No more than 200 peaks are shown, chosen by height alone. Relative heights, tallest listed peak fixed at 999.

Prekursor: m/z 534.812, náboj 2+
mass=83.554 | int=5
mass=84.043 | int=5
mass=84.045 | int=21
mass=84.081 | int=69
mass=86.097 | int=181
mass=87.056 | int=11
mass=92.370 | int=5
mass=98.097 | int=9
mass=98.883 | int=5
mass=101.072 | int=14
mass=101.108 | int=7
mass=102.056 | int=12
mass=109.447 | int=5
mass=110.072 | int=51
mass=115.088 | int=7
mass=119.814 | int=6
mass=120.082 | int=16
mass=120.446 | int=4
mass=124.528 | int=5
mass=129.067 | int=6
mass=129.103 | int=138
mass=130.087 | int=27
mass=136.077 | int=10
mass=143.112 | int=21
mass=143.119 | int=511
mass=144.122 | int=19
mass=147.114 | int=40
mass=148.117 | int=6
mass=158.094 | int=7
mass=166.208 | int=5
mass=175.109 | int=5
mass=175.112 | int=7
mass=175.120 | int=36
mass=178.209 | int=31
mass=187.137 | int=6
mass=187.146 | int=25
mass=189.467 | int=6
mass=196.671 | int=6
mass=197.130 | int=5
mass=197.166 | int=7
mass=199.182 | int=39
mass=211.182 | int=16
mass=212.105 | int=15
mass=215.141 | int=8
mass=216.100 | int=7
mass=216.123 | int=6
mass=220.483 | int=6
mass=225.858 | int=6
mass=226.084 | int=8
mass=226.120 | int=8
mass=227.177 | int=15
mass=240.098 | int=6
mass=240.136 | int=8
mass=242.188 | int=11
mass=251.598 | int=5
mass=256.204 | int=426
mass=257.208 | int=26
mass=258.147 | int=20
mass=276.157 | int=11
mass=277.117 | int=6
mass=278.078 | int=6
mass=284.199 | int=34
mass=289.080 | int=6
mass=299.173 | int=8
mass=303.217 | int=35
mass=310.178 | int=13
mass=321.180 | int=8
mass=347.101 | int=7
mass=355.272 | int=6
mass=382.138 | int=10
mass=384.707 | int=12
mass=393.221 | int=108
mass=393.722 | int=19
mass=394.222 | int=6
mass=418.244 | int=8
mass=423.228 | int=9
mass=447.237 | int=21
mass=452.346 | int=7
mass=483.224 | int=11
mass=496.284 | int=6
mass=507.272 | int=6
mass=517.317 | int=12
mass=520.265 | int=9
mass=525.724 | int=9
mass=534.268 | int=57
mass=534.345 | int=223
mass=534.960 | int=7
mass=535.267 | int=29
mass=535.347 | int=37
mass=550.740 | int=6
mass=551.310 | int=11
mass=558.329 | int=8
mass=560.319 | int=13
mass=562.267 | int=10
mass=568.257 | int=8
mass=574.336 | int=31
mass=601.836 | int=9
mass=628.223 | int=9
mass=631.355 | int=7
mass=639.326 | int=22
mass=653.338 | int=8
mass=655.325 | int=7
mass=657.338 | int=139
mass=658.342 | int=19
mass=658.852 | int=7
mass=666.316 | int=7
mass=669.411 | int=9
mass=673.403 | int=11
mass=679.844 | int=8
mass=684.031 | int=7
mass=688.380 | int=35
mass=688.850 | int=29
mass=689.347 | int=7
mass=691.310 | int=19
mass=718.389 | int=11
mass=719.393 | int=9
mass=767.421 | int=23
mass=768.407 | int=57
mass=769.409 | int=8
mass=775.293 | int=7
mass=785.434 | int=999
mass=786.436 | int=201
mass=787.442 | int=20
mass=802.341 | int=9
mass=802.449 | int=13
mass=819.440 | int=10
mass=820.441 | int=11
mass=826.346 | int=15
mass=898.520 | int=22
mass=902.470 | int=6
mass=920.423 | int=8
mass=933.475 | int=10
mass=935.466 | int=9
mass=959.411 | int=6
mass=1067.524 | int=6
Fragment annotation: nothing assigned
Peptide: unknown

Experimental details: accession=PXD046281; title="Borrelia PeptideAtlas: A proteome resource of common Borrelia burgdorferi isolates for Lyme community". Species of origin: Borreliella burgdorferi. Recorded for this sample: run type: fraction series; strain: B31-5A4; extract: total proteome, high pH reversed-phase fractionation; fraction: fraction 4.